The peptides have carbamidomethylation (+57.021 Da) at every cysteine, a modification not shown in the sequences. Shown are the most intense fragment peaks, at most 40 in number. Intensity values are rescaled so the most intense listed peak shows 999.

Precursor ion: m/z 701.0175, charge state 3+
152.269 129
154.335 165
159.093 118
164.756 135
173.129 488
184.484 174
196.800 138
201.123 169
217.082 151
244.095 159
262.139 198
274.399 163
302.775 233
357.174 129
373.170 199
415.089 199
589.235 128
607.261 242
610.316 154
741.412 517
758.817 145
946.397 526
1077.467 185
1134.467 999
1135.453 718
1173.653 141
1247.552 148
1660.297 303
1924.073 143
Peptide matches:
  SLQDIIAILGMD(-18.01)ELSEEDK (confidence 0.20)
  SLQDIIAILGMDELSEE(-18.01)DK (confidence 0.05)
  SLQDIIAILGMDE(-18.01)LSEEDK (confidence 0.05)
Same sequence; the site is what is uncertain.
Observed mass: 2100.031 Da
Marked peaks, assuming the first:
262.139 y2 +DK
607.261 y5 +SEE
946.397 y8 +D(-18.01)EL
1134.467 y10 +GM
1247.552 y11 +L
201.123 b2 +SL
741.412 b7
373.170 y3-H2O
589.235 y5-H2O
173.129 a2
217.082 SE internal
244.095 QD internal
357.174 LQD internal

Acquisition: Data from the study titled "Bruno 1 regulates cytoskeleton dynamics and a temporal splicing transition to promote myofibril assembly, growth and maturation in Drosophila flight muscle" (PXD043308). Origin (species): Drosophila melanogaster. Sample conditions: material: flight muscle. The sample was digested using trypsin. Precursors were fragmented using HCD; instrument: Q Exactive HF.